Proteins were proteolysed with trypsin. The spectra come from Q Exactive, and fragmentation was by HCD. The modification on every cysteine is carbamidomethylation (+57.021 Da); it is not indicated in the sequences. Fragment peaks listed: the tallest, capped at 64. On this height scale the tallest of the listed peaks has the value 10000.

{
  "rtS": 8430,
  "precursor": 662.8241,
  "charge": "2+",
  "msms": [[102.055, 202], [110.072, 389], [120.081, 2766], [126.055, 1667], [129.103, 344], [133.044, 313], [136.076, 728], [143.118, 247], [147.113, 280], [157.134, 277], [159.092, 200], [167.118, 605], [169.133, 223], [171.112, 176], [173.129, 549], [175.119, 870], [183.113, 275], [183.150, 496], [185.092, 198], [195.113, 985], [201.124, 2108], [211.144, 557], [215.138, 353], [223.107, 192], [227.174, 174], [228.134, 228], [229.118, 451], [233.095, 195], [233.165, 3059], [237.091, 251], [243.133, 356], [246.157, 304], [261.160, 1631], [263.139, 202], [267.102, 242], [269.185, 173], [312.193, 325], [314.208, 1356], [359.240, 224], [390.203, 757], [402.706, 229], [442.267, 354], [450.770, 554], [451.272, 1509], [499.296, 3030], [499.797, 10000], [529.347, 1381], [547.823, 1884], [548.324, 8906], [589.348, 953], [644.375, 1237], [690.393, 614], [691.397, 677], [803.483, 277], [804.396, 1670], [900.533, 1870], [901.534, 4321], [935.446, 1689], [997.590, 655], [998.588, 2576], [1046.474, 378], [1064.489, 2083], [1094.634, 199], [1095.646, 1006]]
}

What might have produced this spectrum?
1. FLEMCDGLLAR 99%

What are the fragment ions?
175.119 → y1
246.157 → y2
359.240 → y3
529.347 → y5
644.375 → y6
402.706 → y7^2+
935.446 → y8
1064.489 → y9
261.160 → b2
390.203 → b3
1046.474 → y9-H2O
233.165 → a2
102.055 → immonium E
120.081 → immonium F
133.044 → immonium C(cam)

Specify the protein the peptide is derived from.
Heat shock 70 kDa protein 4 (HSPA4, A0A1D5PPF8, Gallus gallus), residues 306 to 316.

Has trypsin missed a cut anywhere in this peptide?
No, none.

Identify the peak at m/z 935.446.
The peak at m/z 935.446 comes from y8, that is, the last 8 residues (MCDGLLAR), charge 1+.